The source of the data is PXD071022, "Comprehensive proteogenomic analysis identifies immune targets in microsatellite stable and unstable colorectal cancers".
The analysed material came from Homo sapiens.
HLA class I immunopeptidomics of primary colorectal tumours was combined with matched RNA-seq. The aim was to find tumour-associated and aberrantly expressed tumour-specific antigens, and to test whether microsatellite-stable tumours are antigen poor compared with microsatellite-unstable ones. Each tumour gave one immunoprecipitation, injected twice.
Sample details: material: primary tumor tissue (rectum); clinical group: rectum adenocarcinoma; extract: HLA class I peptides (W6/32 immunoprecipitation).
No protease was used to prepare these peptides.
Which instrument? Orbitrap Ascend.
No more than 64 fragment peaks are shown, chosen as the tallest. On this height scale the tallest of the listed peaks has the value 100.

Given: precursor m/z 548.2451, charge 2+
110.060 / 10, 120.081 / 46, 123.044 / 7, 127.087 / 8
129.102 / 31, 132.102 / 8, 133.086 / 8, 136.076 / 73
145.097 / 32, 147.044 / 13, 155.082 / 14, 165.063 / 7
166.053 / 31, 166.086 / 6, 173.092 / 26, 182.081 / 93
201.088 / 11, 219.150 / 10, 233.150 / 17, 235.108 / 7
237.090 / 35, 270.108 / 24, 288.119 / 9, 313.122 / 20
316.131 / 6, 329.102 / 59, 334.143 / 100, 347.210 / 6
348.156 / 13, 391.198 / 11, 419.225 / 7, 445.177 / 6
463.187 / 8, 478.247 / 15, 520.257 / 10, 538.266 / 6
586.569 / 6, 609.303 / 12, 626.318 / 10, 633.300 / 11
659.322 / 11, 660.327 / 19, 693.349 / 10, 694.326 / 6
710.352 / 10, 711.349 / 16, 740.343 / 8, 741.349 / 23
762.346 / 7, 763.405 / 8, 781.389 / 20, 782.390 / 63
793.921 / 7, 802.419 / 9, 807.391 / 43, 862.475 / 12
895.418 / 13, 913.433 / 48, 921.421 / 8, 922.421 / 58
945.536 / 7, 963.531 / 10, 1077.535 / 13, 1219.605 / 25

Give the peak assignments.
y(1) +M(+15.99) 166.053
y(2) +A 237.090
y(3) +P 334.143
y(4) +E 463.187
b(2) +EA 201.088
b(3) +F 348.156
b(5) +VW 633.300
b(6) +E 762.346
y(3)-H2O 316.131
y(4)-H2O 445.177
a(2) 173.092
imm F 120.081

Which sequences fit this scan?
* EAFVWEPAM(+15.99)	99%
Probably mixed in: ATDFKFAMY (2+, m/z 547.26): y(1) 182.081, b(3) 288.119, y(2) 313.122, y(5) 659.322, b(6) 710.352, b(7) 781.389, y(7) 921.421